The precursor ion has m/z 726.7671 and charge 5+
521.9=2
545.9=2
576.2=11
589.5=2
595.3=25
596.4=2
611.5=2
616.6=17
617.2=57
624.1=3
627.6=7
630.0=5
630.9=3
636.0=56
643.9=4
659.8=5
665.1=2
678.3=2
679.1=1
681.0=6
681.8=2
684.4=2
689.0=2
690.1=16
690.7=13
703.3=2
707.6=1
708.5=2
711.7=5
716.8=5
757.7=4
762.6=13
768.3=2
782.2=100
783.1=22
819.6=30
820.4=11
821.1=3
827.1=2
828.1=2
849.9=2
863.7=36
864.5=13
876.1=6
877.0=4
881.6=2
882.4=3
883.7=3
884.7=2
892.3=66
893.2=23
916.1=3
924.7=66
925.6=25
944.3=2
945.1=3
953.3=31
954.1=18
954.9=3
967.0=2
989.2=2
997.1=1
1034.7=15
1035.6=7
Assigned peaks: {"y11++": 762.6, "y12++ +N": 819.6, "y14++ +PL": 924.7, "y15++ +G": 953.3, "y15+++": 636.0, "y16++ +Y": 1034.7, "y16+++": 690.1, "b15++": 863.7, "b15+++": 576.2, "b16++ +G": 892.3, "b16+++": 595.3, "b14++ or y18+++": 782.2}
Peptide candidates:
  KSGVNFTSIRPVYIYGPLNYNPVEEWFFHR - fairly high
Modifications: none
Elemental formula: C173H245N43O44
Precursor mass error: -7.3 ppm
Matched intensity: 59%
Cleavages seen: 5 of 29
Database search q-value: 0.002
Source protein: 38 kDa ribosome-associated protein (Rap38, Q6Y682)
Stretches of unproven order: K1-I14, P17-L18, Y20-R30

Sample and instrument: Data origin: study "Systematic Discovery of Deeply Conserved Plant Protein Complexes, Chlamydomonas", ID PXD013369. Species: Chlamydomonas reinhardtii. Cleavage enzyme: trypsin. Expect fragment mass errors of up to 0.5 m/z.